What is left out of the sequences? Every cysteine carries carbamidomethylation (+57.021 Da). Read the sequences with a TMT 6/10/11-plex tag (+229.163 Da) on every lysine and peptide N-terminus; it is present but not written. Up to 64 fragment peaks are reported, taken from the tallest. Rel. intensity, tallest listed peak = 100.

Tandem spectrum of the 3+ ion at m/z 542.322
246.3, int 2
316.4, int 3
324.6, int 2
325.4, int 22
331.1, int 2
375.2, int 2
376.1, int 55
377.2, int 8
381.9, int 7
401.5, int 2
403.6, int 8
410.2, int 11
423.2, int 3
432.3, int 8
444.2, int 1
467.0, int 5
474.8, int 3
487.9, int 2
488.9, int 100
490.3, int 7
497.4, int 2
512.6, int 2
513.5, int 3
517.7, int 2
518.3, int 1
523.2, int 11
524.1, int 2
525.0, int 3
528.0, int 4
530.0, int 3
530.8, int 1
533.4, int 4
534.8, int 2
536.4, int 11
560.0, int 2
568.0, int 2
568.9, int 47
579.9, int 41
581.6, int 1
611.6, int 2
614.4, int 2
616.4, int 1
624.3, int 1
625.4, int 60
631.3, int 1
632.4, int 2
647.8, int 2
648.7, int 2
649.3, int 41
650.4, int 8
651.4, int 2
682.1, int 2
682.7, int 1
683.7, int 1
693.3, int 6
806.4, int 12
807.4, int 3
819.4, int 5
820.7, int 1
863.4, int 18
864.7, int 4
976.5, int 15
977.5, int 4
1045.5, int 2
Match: TSQFLGICIK [99%]
Modifications: only the fixed ones
Elemental formula: C68[13C]8H127N15[15N]2O19S
Monoisotopic mass: 1623.9424 Da
Backbone bonds with an ion: 6 of 9
Protein match: Large ribosomal subunit protein bL19m (Mrpl19, Q9D338)
Position in protein: 130-139
Taxon: Mus musculus
Interpreted peaks:
376.1 → y1
649.3 → y3
325.4 → y3 2+
381.9 → y4 2+
819.4 → y5
410.2 → y5 2+
467.0 → y6 2+
693.3 → b4
806.4 → b5
403.6 → b5 2+
863.4 → b6
432.3 → b6 2+
976.5 → b7
488.9 → b7 2+
568.9 → b8 2+
625.4 → b9 2+
423.2 → b6-H2O 2+
536.4 → precursor-H2O 3+
377.2 → y1 iso1
650.4 → y3 iso1
807.4 → b5 iso1
977.5 → b7 iso1

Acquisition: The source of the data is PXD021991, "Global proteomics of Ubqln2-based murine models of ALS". Species in the dataset: Homo sapiens and Mus musculus. Sample conditions: material: hippocampus; tmt channels: Ubqln2 knockout and wild type littermates mixed; method: TMT10-plex SPS-MS3, Orbitrap Fusion; fraction: 9. The proteins underwent trypsin digestion. MS2 fragmentation method: CID. The fragment scans are low resolution (about ±0.5 m/z).